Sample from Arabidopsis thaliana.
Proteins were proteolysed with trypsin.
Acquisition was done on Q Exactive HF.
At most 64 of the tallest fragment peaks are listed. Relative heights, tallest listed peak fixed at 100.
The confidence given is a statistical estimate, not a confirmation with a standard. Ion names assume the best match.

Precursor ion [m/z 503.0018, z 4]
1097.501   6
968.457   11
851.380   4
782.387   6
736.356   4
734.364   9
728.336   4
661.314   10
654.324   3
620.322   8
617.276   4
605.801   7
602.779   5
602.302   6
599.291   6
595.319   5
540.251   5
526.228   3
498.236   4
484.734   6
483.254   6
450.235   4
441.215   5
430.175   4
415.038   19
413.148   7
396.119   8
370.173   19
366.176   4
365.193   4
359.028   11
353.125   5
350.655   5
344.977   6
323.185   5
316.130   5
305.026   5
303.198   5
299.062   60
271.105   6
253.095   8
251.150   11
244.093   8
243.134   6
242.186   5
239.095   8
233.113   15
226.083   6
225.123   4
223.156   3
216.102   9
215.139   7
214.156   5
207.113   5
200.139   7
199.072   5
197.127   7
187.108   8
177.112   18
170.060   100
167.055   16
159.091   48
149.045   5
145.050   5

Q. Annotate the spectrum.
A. 233.113 -> y2 +DV, 370.173 -> y3 +H, 483.254 -> y4 +L, 620.322 -> y5 +H, 734.364 -> y6 +N, 441.215 -> y7^2 +F, 968.457 -> y8 +S, 484.734 -> y8^2, 1097.501 -> y9 +E, 605.801 -> y10^2 +L, 316.130 -> b2 +WE, 430.175 -> b3 +N, 602.302 -> y5-18, 540.251 -> y9-18^2, 661.314 -> y11-17^2, 413.148 -> b3-17, 526.228 -> b4-17, 654.324 -> b5-17, 782.387 -> b6-17, 365.193 -> NHL internal, 366.176 -> LHD internal, 159.091 -> imm. W

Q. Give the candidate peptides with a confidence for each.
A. WENLKQLESFNHLHDV (very high, 99%)

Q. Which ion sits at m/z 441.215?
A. Identity of m/z 441.215: y7^2 - the last 7 residues (FNHLHDV), charge 2+.

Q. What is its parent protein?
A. Cysteine proteinase inhibitor 1 (CYS1, Q945Q1), residues 86 to 101; number of other genes with the same peptide: 2.

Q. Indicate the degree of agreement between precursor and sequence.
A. The m/z should be 503.0023 in theory, so the error is -1.1 ppm.